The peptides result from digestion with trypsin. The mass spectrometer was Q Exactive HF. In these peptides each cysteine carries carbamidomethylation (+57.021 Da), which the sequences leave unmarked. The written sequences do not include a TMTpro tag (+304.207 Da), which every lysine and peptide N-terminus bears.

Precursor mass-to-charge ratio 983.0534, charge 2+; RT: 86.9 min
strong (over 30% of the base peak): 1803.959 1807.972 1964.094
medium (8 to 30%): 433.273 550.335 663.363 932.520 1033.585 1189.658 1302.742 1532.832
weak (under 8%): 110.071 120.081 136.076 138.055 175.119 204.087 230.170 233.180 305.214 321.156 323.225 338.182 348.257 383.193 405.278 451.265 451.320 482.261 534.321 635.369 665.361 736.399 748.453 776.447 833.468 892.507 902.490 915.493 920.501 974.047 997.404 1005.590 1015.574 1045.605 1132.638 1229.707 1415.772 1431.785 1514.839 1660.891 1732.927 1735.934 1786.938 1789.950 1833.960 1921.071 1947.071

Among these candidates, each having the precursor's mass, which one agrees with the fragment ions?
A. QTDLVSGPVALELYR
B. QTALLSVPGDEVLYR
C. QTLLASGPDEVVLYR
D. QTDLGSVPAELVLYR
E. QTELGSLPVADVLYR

Candidate E.

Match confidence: 0.99
Peak assignments: y4 550.335, y8 932.520, y14 1532.832, y11 1189.658, b7 1033.585, y12 1302.742, b1 433.273, b3 663.363, b6 920.501, b7-18 1015.574, y1 175.119, b4 776.447, y13 1431.785, precursor-18^2 974.047, b11 1415.772, internal PVAD 383.193, b5 833.468, y10 1132.638, intact tag 305.214, y9 1045.605, b6-18 902.490, b2 534.321, a1 405.278, y5 665.361, a7 1005.590, y6 736.399, a3 635.369, b12 1514.839, y2-17 321.156, immonium Y 136.076, y2 338.182, y3 451.265, b9 1229.707, a4 748.453, internal PVADV 482.261, y8-17 915.493, a6 892.507